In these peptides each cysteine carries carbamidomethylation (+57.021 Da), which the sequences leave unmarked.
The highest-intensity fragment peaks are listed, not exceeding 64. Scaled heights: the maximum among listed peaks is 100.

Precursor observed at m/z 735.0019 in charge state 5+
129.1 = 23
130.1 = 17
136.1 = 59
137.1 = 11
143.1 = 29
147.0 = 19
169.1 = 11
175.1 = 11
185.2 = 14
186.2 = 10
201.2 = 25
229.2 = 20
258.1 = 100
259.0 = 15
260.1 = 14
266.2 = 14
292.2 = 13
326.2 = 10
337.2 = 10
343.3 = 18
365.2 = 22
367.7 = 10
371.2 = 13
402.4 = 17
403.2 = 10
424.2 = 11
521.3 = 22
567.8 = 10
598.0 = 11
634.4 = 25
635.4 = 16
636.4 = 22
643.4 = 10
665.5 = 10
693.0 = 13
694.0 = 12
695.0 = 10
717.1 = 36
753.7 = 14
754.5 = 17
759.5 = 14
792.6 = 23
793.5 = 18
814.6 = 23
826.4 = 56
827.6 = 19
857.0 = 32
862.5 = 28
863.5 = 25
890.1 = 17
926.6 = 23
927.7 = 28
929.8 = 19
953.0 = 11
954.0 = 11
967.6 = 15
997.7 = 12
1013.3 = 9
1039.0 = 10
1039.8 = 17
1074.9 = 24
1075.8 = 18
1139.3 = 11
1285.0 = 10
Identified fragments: {"258.1": "b3", "136.1": "immonium Y", "826.4": "b17 2+", "717.1": "y22 3+", "857.0": "y25 3+", "143.1": "b2", "927.7": "y27 3+", "1074.9": "y22 2+", "792.6": "b9", "926.6": "y9", "129.1": "y1-H2O", "636.4": "b7", "147.0": "y1", "343.3": "a4", "890.1": "y26 3+", "402.4": "y4", "371.2": "b4", "997.7": "y10", "953.0": "y19 2+", "1039.0": "y21 2+", "643.4": "y6", "1285.0": "y25 2+"}
Best match: AADLPPAVGVLVEYQAGDADKGKEAAHAVALQIAALK - high
Modified residues: none | Formula: C164H268N44O51 | Mass error: +0.0 ppm | Share of listed intensity explained: 48% | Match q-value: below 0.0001 | From protein: Elongation factor Ts (tsf, A0QVB9) | Taxon: Mycolicibacterium smegmatis

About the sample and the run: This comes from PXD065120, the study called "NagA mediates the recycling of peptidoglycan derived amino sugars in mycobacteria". Taxon: Mycolicibacterium smegmatis. Conditions of this sample: material: whole cells; medium: Middlebrook 7H9; time: mid-exponential phase (OD600 0.8); genotype: wild type. Enzyme used for proteolysis: trypsin. Instrument used: Orbitrap Fusion. Fragment tolerance: 0.5 m/z.